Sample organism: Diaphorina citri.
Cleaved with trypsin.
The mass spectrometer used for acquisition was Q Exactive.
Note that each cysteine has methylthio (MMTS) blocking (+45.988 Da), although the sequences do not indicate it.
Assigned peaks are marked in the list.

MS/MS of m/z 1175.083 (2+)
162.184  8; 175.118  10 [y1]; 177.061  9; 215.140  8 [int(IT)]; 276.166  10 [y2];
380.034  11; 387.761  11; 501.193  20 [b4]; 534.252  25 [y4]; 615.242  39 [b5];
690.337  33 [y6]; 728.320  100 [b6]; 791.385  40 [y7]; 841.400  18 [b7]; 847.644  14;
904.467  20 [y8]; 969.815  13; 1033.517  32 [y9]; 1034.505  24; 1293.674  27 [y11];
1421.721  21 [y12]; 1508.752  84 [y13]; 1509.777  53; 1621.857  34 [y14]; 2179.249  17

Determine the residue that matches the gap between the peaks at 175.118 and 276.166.
Measured gap 101.048 versus residue mass 101.048: a match to threonine (T).

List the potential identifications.
(ac)-SDQQNLISQFIEITGVEETR (99%)

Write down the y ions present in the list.
y1, y2, y4, y6, y7, y8, y9, y11, y12, y13 and y14.